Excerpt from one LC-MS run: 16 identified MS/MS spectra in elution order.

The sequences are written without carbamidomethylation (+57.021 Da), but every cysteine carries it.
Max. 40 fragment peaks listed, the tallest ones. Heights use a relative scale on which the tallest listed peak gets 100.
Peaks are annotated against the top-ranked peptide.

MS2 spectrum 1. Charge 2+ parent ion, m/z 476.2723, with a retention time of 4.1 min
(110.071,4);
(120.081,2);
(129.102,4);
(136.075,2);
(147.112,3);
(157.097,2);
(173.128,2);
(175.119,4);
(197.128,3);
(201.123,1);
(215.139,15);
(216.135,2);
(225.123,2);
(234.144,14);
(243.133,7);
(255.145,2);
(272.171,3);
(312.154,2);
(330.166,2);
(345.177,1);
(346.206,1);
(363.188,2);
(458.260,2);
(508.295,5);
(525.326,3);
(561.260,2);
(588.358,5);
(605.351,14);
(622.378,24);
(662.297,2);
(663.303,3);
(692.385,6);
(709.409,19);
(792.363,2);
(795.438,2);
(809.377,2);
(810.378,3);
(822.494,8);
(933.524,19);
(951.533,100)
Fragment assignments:
mz,ion
175.119,y(1)
272.171,y(2)
525.326,y(4)
622.378,y(5)
709.409,y(6)
822.494,y(7)
243.133,b(2)
330.166,b(3)
255.145,y(2)-NH3
508.295,y(4)-NH3
605.351,y(5)-NH3
692.385,y(6)-NH3
346.206,y(6)-H2O++
225.123,b(2)-H2O
312.154,b(3)-H2O
215.139,a(2)
951.533,precursor
Suggested sequence: ELSPPRPR
Certainty: confident, 99%
Molecular formula: C41H70N14O12 | Cleavages seen: 6 of 7 | Measured neutral mass: 950.530 Da

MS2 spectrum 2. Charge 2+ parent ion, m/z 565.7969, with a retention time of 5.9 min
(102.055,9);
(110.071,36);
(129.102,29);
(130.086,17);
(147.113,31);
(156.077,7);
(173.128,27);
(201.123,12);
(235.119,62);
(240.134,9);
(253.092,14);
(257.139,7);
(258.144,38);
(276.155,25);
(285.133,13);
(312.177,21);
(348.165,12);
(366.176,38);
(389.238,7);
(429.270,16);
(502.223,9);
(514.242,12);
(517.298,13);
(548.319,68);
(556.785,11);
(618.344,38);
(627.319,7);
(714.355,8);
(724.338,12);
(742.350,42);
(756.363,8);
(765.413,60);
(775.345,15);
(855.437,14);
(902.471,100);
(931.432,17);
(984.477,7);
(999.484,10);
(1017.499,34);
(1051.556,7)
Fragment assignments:
mz,ion
147.113,y(1)
276.155,y(2)
389.238,y(3)
517.298,y(5)
618.344,y(6)
765.413,y(7)
902.471,y(8)
1017.499,y(9)
366.176,b(3)
742.350,b(7)
855.437,b(8)
984.477,b(9)
129.102,y(1)-H2O
130.086,y(1)-NH3
258.144,y(2)-H2O
999.484,y(9)-H2O
348.165,b(3)-H2O
724.338,b(7)-H2O
201.123,a(2)
714.355,a(7)
556.785,precursor-H2O++
253.092,internal DH
257.139,internal HF-CO
285.133,internal HF
102.055,imm. E
110.071,imm. H
Suggested sequence: LDHFTGAIEK
Certainty: confident, 99%
Molecular formula: C51H79N13O16 | Cleavages seen: 8 of 9 | Measured neutral mass: 1129.579 Da

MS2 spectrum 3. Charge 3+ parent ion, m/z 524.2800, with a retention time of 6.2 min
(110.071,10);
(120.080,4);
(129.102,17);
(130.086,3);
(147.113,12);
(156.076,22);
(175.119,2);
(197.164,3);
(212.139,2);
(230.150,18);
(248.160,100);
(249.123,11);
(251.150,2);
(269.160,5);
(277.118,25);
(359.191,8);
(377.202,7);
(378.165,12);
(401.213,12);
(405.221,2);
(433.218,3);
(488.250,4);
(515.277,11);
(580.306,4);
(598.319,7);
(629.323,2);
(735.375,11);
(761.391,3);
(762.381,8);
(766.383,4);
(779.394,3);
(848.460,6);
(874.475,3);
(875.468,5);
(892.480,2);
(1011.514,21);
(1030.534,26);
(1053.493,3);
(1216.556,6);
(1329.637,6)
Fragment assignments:
mz,ion
175.119,y(1)
401.213,y(3)
629.323,y(5)
766.383,y(6)
1053.493,y(9)
1216.556,y(10)
1329.637,y(11)
110.071,imm. H
Suggested sequence: KILYEGTHLDPER
Certainty: fairly confident, 90%
Molecular formula: C70H111N19O22 | Cleavages seen: 7 of 12 | Measured neutral mass: 1569.818 Da

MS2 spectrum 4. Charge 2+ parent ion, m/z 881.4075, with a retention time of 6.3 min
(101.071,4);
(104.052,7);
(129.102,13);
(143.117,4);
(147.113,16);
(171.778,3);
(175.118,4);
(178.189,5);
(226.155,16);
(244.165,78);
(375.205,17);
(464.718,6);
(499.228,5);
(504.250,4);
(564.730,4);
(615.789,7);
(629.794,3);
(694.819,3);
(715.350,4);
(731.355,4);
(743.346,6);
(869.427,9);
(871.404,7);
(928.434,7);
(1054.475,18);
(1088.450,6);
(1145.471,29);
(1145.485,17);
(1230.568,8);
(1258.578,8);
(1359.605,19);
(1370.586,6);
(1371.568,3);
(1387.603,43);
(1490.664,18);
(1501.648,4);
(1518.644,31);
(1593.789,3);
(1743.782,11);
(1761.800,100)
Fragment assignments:
mz,ion
147.113,y(1)
244.165,y(2)
375.205,y(3)
504.250,y(4)
743.346,b(6)
871.404,b(7)
928.434,b(8)
464.718,b(8)++
1088.450,b(9)
1145.485,b(10)
1258.578,b(11)
629.794,b(11)++
1387.603,b(12)
1518.644,b(13)
129.102,y(1)-H2O
226.155,y(2)-H2O
1490.664,y(13)-H2O
564.730,b(10)-NH3++
1370.586,b(12)-NH3
1501.648,b(13)-NH3
715.350,a(6)
1230.568,a(11)
1359.605,a(12)
1761.800,precursor
101.071,imm. Q
104.052,imm. M
Suggested sequence: RPVTCEQGCGLEMPK
Certainty: confident, 99%
Molecular formula: C71H120N22O24S3 | Cleavages seen: 9 of 14 | Measured neutral mass: 1760.800 Da

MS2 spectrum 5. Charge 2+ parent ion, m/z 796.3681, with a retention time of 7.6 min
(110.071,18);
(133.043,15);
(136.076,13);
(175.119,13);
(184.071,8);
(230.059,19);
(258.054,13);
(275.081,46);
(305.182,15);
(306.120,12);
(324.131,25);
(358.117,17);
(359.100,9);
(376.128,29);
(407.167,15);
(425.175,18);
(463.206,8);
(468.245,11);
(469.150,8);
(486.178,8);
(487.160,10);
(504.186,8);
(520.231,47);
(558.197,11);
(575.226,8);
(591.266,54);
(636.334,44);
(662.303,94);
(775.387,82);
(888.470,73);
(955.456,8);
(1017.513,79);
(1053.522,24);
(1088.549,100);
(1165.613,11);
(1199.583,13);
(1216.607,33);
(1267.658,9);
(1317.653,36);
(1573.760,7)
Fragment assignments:
mz,ion
175.119,y(1)
463.206,y(3)
520.231,y(4)
591.266,y(5)
662.303,y(6)
775.387,y(7)
888.470,y(8)
1017.513,y(9)
1088.549,y(10)
1216.607,y(11)
1317.653,y(12)
275.081,b(2)
376.128,b(3)
504.186,b(4)
575.226,b(5)
1199.583,y(11)-NH3
258.054,b(2)-NH3
358.117,b(3)-H2O
359.100,b(3)-NH3
486.178,b(4)-H2O
487.160,b(4)-NH3
558.197,b(5)-NH3
133.043,a(1)
Suggested sequence: CNTQAELLAAGCQR
Certainty: confident, 99%
Molecular formula: C62H106N22O23S2 | Cleavages seen: 11 of 13 | Measured neutral mass: 1590.722 Da

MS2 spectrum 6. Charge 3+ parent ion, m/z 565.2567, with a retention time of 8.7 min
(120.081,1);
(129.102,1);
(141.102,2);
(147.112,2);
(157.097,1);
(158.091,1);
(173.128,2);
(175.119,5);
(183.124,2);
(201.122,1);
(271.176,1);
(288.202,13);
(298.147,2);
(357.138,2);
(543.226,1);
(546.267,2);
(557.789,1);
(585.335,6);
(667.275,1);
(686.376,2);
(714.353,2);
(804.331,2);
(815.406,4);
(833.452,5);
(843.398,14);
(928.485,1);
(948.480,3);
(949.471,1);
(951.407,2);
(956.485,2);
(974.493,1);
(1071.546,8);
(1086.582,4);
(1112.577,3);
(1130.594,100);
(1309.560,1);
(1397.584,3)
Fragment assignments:
mz,ion
147.112,y(1)
667.275,y(5)
804.331,y(6)
951.407,y(7)
1309.560,y(11)
201.122,b(2)
129.102,y(1)-H2O
173.128,a(2)
120.081,imm. F
Suggested sequence: LSPSGDSVFHEEMMK
Certainty: fairly confident, 90%
Molecular formula: C72H112N18O25S2 | Cleavages seen: 6 of 14 | Measured neutral mass: 1692.748 Da

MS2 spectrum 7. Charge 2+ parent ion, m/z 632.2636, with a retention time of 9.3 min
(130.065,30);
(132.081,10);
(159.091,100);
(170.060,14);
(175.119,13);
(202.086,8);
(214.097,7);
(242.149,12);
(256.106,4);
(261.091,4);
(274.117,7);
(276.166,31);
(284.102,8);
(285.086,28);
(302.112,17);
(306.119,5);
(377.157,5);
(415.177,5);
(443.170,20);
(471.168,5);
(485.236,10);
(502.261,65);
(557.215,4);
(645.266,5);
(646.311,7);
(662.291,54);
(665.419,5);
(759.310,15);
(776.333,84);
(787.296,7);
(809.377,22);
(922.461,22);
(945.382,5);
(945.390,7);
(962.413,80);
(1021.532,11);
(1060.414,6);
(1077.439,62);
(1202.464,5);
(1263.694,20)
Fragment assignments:
mz,ion
175.119,y(1)
276.166,y(2)
502.261,y(4)
662.291,y(5)
776.333,y(6)
962.413,y(7)
1077.439,y(8)
302.112,b(2)
485.236,y(4)-NH3
645.266,y(5)-NH3
759.310,y(6)-NH3
945.390,y(7)-NH3
1060.414,y(8)-NH3
284.102,b(2)-H2O
274.117,a(2)
159.091,imm. W
Suggested sequence: WDWNCPETR
Certainty: confident, 99%
Molecular formula: C55H74N16O17S | Cleavages seen: 7 of 8 | Measured neutral mass: 1262.513 Da

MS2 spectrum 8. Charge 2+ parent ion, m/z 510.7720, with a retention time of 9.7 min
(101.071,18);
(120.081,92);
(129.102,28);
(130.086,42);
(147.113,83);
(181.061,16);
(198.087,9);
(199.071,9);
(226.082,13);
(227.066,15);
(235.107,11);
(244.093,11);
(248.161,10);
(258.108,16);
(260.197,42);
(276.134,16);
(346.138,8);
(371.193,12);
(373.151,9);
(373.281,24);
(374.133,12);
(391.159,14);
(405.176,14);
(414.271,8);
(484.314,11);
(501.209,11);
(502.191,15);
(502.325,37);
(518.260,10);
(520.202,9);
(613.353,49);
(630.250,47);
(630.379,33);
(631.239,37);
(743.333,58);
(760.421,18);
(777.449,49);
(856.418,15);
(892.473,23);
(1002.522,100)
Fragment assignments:
mz,ion
147.113,y(1)
260.197,y(2)
373.281,y(3)
502.325,y(4)
630.379,y(5)
777.449,y(6)
892.473,y(7)
244.093,b(2)
391.159,b(3)
129.102,y(1)-H2O
130.086,y(1)-NH3
484.314,y(4)-H2O
613.353,y(5)-NH3
760.421,y(6)-NH3
226.082,b(2)-H2O
227.066,b(2)-NH3
373.151,b(3)-H2O
374.133,b(3)-NH3
501.209,b(4)-H2O
502.191,b(4)-NH3
630.250,b(5)-H2O
631.239,b(5)-NH3
743.333,b(6)-H2O
856.418,b(7)-H2O
101.071,a(1)
258.108,internal QE
276.134,internal FQ
371.193,internal QEL
405.176,internal FQE
518.260,internal FQEL
520.202,internal DFQE
120.081,imm. F
Suggested sequence: QDFQELIK
Certainty: confident, 99%
Molecular formula: C46H73N11O15 | Cleavages seen: 7 of 7 | Measured neutral mass: 1019.529 Da

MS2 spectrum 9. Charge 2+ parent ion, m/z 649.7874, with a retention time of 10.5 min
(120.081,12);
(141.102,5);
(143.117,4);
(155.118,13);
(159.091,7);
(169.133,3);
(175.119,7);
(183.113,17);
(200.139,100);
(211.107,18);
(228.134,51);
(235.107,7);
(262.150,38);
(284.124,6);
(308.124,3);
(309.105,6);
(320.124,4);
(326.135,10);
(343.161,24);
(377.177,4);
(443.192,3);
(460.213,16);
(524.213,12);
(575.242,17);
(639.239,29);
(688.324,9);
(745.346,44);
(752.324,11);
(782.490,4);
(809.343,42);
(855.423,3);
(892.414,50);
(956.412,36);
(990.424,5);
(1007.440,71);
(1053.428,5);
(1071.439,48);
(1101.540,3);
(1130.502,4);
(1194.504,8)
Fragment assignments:
mz,ion
175.119,y(1)
262.150,y(2)
377.177,y(3)
524.213,y(4)
639.239,y(5)
320.124,y(5)++
752.324,y(6)
809.343,y(7)
956.412,y(8)
1071.439,y(9)
228.134,b(2)
343.161,b(3)
460.213,y(4)-CH4SO
575.242,y(5)-CH4SO
688.324,y(6)-CH4SO
745.346,y(7)-CH4SO
892.414,y(8)-CH4SO
1007.440,y(9)-CH4SO
1053.428,y(9)-H2O
211.107,b(2)-NH3
326.135,b(3)-NH3
200.139,a(2)
120.081,imm. F
Suggested sequence: NLDFGIDM[Oxidation]DSR
Certainty: confident, 99%
Molecular formula: C53H83N15O21S | Cleavages seen: 9 of 10 | Measured neutral mass: 1297.560 Da

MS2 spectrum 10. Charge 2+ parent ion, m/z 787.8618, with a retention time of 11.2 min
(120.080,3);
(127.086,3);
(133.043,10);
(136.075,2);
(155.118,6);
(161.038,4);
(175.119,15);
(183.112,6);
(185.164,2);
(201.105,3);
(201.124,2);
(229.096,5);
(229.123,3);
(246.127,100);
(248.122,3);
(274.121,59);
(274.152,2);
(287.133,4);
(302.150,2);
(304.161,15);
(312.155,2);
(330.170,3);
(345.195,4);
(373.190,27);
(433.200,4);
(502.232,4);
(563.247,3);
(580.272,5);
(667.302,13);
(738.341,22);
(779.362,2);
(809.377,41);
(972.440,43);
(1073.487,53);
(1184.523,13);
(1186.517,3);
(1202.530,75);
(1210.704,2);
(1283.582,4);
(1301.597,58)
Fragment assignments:
mz,ion
175.119,y(1)
304.161,y(2)
433.200,y(3)
580.272,y(4)
667.302,y(5)
738.341,y(6)
809.377,y(7)
972.440,y(8)
1073.487,y(9)
1202.530,y(10)
1301.597,y(11)
274.121,b(2)
373.190,b(3)
502.232,b(4)
287.133,y(2)-NH3
563.247,y(4)-NH3
1184.523,y(10)-H2O
1283.582,y(11)-H2O
133.043,a(1)
246.127,a(2)
345.195,a(3)
120.080,imm. F
136.075,imm. Y
Suggested sequence: CLVETYAASFEER
Certainty: confident, 99%
Molecular formula: C68H103N17O24S | Cleavages seen: 11 of 12 | Measured neutral mass: 1573.709 Da

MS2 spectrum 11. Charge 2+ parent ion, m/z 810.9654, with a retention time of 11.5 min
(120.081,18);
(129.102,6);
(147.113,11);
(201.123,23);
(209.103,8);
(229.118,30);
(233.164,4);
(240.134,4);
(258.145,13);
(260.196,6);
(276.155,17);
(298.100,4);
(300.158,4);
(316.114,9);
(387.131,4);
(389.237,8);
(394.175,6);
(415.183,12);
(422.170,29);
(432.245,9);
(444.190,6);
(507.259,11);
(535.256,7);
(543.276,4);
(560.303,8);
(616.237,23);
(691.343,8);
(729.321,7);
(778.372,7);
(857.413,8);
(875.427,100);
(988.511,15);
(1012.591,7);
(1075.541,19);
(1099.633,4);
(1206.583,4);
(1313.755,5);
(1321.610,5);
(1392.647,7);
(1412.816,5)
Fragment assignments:
mz,ion
1012.591,y(9)
1099.633,y(10)
1313.755,y(12)
1412.816,y(13)
209.103,b(2)
120.081,imm. F
Suggested sequence: HAVTLSPGQVLFVPR
Certainty: fairly confident, 90%
Molecular formula: C75H121N21O19 | Cleavages seen: 4 of 14 | Measured neutral mass: 1619.916 Da

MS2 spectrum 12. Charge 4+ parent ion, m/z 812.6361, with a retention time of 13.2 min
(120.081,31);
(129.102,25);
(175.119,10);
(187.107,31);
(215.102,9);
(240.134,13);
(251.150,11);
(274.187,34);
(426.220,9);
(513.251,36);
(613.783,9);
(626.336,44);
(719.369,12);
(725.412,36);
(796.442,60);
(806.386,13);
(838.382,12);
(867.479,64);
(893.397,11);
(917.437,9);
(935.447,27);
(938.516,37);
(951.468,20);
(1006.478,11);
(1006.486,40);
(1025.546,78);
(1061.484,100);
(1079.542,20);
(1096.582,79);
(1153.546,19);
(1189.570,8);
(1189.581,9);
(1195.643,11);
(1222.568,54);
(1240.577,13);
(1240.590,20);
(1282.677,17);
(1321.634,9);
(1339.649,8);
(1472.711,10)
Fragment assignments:
mz,ion
175.119,y(1)
274.187,y(2)
893.397,y(8)
1061.484,y(10)
1189.581,y(11)
215.102,b(2)
838.382,b(7)
951.468,b(8)
613.783,b(10)++
1339.649,b(11)
1321.634,b(11)-H2O
187.107,a(2)
Suggested sequence: DVMQNHLLQM[Oxidation]LCLVAM[Oxidation]EKPASTNSDDVR
Certainty: fairly confident, 90%
Molecular formula: C133H223N39O47S4 | Cleavages seen: 10 of 27 | Measured neutral mass: 3246.515 Da
Probable second peptide in the scan: KNFESLSEAFSVASAAAVLSHNR (3+, m/z 812.42): y(3) 426.220, y(4) 513.251, y(5) 626.336, b(6) 719.369, y(7) 796.442, y(8) 867.479, b(8) 935.447, y(9) 938.516, b(9) 1006.486, y(10) 1025.546, y(11) 1096.582, b(10) 1153.546, b(11) 1240.577, y(13) 1282.677

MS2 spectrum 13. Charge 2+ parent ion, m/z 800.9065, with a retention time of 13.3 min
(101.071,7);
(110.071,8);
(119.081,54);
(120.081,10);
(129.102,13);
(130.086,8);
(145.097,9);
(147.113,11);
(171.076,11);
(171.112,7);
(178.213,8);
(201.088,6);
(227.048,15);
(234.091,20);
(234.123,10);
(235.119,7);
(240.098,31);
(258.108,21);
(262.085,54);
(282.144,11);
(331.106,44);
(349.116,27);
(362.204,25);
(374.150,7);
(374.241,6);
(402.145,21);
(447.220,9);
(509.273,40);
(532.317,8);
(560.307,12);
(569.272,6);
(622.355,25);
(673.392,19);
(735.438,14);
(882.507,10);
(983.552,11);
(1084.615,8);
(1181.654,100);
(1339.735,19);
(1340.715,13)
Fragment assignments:
mz,ion
147.113,y(1)
362.204,y(3)
509.273,y(4)
622.355,y(5)
735.438,y(6)
882.507,y(7)
983.552,y(8)
1181.654,y(10)
1339.735,y(12)
262.085,b(2)
349.116,b(3)
129.102,y(1)-H2O
130.086,y(1)-NH3
331.106,b(3)-H2O
402.145,b(4)-H2O
234.091,a(2)
374.241,internal FLL
447.220,internal PTTF
560.307,internal PTTFL
673.392,internal PTTFLL
101.071,imm. Q
120.081,imm. F
Suggested sequence: TCSAPTTFLLFSQK
Certainty: confident, 99%
Molecular formula: C72H113N17O22S | Cleavages seen: 10 of 13 | Measured neutral mass: 1599.798 Da

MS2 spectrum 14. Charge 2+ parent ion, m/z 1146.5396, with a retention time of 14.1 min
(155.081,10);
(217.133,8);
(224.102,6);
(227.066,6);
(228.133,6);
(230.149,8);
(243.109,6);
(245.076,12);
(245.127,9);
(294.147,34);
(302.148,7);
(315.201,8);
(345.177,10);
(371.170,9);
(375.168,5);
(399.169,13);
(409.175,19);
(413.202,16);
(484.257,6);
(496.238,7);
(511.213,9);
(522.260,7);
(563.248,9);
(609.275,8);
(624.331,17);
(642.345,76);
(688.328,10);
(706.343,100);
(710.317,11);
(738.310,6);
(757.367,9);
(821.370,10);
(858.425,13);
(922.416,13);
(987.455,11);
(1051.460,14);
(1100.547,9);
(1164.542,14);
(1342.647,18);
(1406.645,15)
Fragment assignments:
mz,ion
294.147,y(2)
409.175,y(3)
522.260,y(4)
706.343,y(6)
821.370,y(7)
922.416,y(8)
1051.460,y(9)
1164.542,y(10)
1406.645,y(12)
245.076,b(2)
230.149,y(2)-CH4SO
345.177,y(3)-CH4SO
642.345,y(6)-CH4SO
688.328,y(6)-H2O
757.367,y(7)-CH4SO
987.455,y(9)-CH4SO
1100.547,y(10)-CH4SO
1342.647,y(12)-CH4SO
227.066,b(2)-H2O
511.213,b(5)-H2O
155.081,internal GP
217.133,internal PF-CO
228.133,internal LN
243.109,internal NQ
245.127,internal PF
302.148,internal GPF
413.202,internal DPSL
Suggested sequence: EDLNGPFLNQLETDPSLDM[Oxidation]K
Certainty: confident, 99%
Molecular formula: C98H154N24O37S | Cleavages seen: 10 of 19 | Measured neutral mass: 2291.065 Da

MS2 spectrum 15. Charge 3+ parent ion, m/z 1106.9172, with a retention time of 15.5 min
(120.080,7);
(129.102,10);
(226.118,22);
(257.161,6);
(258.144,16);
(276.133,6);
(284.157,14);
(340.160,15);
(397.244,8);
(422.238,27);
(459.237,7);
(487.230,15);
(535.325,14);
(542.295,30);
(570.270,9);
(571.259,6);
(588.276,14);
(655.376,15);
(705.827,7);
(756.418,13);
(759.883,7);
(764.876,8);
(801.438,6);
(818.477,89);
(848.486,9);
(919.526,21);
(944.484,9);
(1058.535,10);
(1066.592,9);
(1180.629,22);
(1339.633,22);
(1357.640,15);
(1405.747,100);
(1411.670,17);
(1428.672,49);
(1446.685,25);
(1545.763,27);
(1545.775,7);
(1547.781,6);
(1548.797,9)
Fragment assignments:
mz,ion
422.238,y(3)
535.325,y(4)
818.477,y(7)
919.526,y(8)
1066.592,y(9)
1180.629,y(10)
1405.747,y(12)
258.144,b(2)
542.295,b(5)
655.376,b(6)
756.418,b(7)
944.484,b(9)
1058.535,b(10)
1446.685,b(14)
1545.763,b(15)
129.102,y(1)-H2O
257.161,y(2)-H2O
801.438,y(7)-NH3
1357.640,b(13)-H2O
1428.672,b(14)-H2O
764.876,b(15)-NH3++
226.118,internal PQ
276.133,internal FQ
340.160,internal PQN
397.244,internal PSVI
487.230,internal PQNF
588.276,internal PQNFT
120.080,imm. F
Suggested sequence: KEQGVLTGMNETSAVIIAAPQNFTPSVIFQK
Certainty: confident, 99%
Molecular formula: C148H240N38O46S | Cleavages seen: 15 of 30 | Measured neutral mass: 3317.730 Da

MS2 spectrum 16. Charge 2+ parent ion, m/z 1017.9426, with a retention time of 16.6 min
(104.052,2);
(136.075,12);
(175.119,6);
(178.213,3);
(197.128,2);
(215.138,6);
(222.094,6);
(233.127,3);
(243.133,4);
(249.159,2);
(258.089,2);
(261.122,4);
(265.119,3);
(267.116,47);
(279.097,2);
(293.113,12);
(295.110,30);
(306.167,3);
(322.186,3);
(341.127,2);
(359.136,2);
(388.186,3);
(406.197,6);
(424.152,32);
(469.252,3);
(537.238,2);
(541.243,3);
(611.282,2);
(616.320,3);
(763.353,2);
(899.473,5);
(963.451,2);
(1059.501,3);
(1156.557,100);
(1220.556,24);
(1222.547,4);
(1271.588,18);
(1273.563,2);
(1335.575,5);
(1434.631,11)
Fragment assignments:
mz,ion
175.119,y(1)
322.186,y(2)
469.252,y(3)
616.320,y(4)
763.353,y(5)
1220.556,y(9)
1335.575,y(10)
295.110,b(2)
424.152,b(3)
537.238,b(4)
899.473,y(7)-CH4SO
1059.501,y(8)-CH4SO
1156.557,y(9)-CH4SO
1271.588,y(10)-CH4SO
267.116,a(2)
215.138,internal EL-CO
243.133,internal EL
258.089,internal PC
265.119,internal YE-CO
279.097,internal YD
293.113,internal YE
341.127,internal PCT-H2O
359.136,internal PCT
388.186,internal YEL-H2O
406.197,internal YEL
541.243,internal VM[Oxidation]FF
104.052,imm. M
136.075,imm. Y
Suggested sequence: MYELYDPCTVM[Oxidation]FFFR
Certainty: confident, 99%
Molecular formula: C95H131N19O25S3 | Cleavages seen: 10 of 14 | Measured neutral mass: 2033.871 Da

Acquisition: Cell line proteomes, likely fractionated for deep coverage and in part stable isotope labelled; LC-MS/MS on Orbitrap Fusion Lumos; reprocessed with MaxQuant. Protease used: trypsin. Measured on Orbitrap Fusion Lumos.